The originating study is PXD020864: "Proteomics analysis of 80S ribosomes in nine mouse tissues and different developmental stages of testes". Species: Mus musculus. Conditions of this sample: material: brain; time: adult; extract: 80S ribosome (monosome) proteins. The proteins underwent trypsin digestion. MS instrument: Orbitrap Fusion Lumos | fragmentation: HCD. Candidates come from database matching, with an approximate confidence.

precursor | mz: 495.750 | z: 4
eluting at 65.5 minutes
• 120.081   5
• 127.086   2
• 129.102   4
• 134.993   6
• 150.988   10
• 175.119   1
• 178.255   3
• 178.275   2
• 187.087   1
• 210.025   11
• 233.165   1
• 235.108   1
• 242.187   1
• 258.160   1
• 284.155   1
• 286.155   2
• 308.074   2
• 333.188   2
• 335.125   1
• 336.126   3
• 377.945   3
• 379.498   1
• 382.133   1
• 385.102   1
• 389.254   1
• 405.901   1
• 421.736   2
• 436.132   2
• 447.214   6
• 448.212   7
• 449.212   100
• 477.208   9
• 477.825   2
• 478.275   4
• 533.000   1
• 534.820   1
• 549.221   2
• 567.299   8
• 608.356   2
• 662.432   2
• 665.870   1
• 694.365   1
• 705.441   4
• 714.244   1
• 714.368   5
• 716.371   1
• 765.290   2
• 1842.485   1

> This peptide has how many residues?
16 residues long.

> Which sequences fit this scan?
1. C[Carbamidomethyl]M[Oxidation]QLTDFILKFPHSAR, very strong

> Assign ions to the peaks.
imm(F) at 120.081, y(1) at 175.119, y(5)^2 at 284.155, b(2) at 308.074, y(3) at 333.188, y(10)^3 at 405.901, y(7)^2 at 421.736, b(3) at 436.132, y(8)^2 at 478.275, y(9)^2 at 534.820, b(4) at 549.221, y(5) at 567.299, y(10)^2 at 608.356, y(11)^2 at 665.870, y(6) at 714.368, b(6) at 765.290

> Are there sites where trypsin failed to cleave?
The chain stayed uncut after K10, which makes 1.